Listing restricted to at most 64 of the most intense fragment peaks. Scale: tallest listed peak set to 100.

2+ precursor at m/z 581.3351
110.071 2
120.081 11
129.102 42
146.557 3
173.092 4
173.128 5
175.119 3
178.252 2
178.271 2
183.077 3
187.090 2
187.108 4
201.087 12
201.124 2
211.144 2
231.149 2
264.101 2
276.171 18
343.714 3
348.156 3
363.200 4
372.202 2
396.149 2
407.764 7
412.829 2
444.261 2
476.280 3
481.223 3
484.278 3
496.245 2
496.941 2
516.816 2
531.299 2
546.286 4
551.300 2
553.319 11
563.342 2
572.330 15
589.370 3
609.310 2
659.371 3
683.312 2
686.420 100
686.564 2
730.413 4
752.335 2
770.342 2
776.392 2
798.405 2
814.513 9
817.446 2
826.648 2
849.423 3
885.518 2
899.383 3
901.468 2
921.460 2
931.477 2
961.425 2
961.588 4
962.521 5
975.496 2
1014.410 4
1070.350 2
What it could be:
1) EAFKPILSTR (prob. 0.99)
Monoisotopic mass: 1160.6554 Da
Precursor mass error: +0.2 ppm
Intensity explained: 59%
Bond coverage: 9 of 9
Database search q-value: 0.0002
Protein match: Proteasome assembly chaperone 1 (PSMG1, O95456)
Residues: 248-257
Taxon: Homo sapiens
Order not fixed by the main ion series: none
What each peak is:
* 120.081 = Imm-F
* 173.092 = a2
* 173.128 = internal LS-CO
* 175.119 = y1
* 183.077 = b2-H2O
* 201.087 = b2
* 201.124 = internal LS
* 211.144 = internal PI
* 276.171 = y2
* 343.714 = y6++
* 348.156 = b3
* 363.200 = y3
* 407.764 = y7++
* 444.261 = internal AFKP
* 476.280 = y4
* 516.816 = y9++
* 572.330 = parent-H2O++
* 589.370 = y5
* 686.420 = y6
* 814.513 = y7
* 961.588 = y8

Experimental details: Taxonomy: Homo sapiens. Recorded for this sample: clinical group: acute myeloid leukemia; extract: HLA-bound peptides (immunoprecipitation). Which protease was used? None; the peptides were measured undigested. Fragmentation = HCD.